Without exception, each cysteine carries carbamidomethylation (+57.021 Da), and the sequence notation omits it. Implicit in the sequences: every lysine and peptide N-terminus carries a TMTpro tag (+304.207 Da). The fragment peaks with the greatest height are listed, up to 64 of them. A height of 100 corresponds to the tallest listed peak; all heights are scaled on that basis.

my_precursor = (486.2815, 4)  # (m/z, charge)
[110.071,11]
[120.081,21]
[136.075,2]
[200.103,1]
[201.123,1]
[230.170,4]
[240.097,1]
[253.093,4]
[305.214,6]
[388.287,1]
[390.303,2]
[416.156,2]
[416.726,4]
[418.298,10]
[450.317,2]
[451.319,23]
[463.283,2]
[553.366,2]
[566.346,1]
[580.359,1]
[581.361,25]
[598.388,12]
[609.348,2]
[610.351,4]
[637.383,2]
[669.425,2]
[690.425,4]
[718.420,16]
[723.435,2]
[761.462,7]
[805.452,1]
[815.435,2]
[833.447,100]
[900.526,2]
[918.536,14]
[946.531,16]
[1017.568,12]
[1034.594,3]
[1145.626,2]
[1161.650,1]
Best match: LYHDIAQQAFK (confident, 99%)
Modified residues: only the fixed ones
Formula: C78[13C]14H142N18[15N]4O23
Calculated mass: 1941.0969 Da
Bond coverage: 10 of 10
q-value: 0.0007
Protein match: Eukaryotic translation initiation factor 3 subunit A (Eif3a, P23116)
Species: Mus musculus
Fragment ions: {"833.447": "b4", "581.361": "b2", "451.319": "y1", "120.081": "imm. F", "946.531": "b5", "718.420": "b3", "918.536": "a5", "598.388": "y2", "1017.568": "b6", "110.071": "imm. H", "418.298": "b1", "305.214": "cleaved tag", "253.093": "HD internal", "690.425": "a3", "1145.626": "b7", "390.303": "a1", "553.366": "a2", "416.156": "YHD internal", "669.425": "y3", "136.075": "imm. Y", "815.435": "b4-H2O", "805.452": "a4", "200.103": "AQ internal"}

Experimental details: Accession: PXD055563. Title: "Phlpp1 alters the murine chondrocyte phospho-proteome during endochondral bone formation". The sample was sourced from Mus musculus. Experimental condition: material: chondrocytes; extract: total protein (unenriched); fraction: 01. Enzyme used for proteolysis: trypsin. Note that the instrument was Orbitrap Fusion Lumos.